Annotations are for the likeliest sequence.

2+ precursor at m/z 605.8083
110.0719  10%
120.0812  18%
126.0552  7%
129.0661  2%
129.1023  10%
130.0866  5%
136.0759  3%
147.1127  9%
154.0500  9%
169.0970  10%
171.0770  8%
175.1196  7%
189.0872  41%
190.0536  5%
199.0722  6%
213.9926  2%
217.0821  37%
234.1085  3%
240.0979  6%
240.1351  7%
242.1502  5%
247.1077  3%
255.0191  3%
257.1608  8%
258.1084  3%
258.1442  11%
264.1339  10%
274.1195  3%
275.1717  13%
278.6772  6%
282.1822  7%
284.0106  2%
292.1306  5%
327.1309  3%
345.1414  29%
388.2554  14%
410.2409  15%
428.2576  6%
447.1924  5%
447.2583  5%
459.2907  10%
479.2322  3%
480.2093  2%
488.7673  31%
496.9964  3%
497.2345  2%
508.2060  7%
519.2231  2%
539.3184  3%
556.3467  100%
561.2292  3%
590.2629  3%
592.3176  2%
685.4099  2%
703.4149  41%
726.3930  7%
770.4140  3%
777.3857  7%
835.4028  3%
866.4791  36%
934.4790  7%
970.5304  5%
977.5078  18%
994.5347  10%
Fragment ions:
mz,ion
147.11,y1
275.17,y2
388.26,y3
459.29,y4
556.35,y5
278.68,y5++
703.41,y6
866.48,y7
994.53,y8
217.08,b2
345.14,b3
508.21,b4
129.10,y1-H2O
130.09,y1-NH3
257.16,y2-H2O
258.14,y2-NH3
539.32,y5-NH3
977.51,y8-NH3
199.07,b2-H2O
327.13,b3-H2O
189.09,a2
480.21,a4
169.10,int PA
240.10,int EQ-H2O
242.15,int LQ
258.11,int EQ
264.13,int QY-CO
282.18,int PAL
292.13,int QY
410.24,int PALQ
479.23,int YFPA
120.08,immonium F
136.08,immonium Y
Best match: SEQYFPALQK
Confidence: 0.99
Modified residues: none
Intensity explained: 75%
Measured neutral mass: 1209.602 Da

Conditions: Origin (species): Homo sapiens. Spectra were acquired by HCD fragmentation.